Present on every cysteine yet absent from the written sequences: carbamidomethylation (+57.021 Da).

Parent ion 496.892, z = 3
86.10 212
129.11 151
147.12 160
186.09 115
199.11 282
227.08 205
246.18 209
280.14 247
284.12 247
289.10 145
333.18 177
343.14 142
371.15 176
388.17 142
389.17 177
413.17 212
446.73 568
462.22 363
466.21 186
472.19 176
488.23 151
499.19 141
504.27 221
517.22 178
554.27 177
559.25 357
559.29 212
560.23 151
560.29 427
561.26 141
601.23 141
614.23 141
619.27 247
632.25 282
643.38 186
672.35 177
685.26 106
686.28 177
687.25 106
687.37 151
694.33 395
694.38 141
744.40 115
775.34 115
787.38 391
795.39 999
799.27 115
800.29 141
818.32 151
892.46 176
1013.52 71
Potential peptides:
1) QCVENADLPEGEK, probability 99%
Formula: C60H97N17O25S
Calculated monoisotopic mass: 1487.6562 Da
Matched intensity: 25%
Cleavages seen: 8 of 12
Protein match: 26S proteasome non-ATPase regulatory subunit 1 (PSMD1, Q99460)
Residues: 111-123
Organism: Homo sapiens
Observed mass: 1487.654 Da
Order not shown by the fragments: Q1-C2, N5-A6, G11-K13
Interpreted peaks:
immonium L/I 86.10
y5 2+ 280.14
b2 289.10
y3 333.18
b3 388.17
internal PEGE 413.17
y4 462.22
b4-H2O 499.19
b4 517.22
b5-NH3 614.23
y6 672.35
b6-NH3 685.26
y7 787.38
b7-NH3 800.29

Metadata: The sample material stems from Homo sapiens. Sample conditions: strain: induced pluripotent stem cell line 606A1, passage 46; material: cell lysate. The digesting enzyme was trypsin. The spectra were recorded on TripleTOF 5600.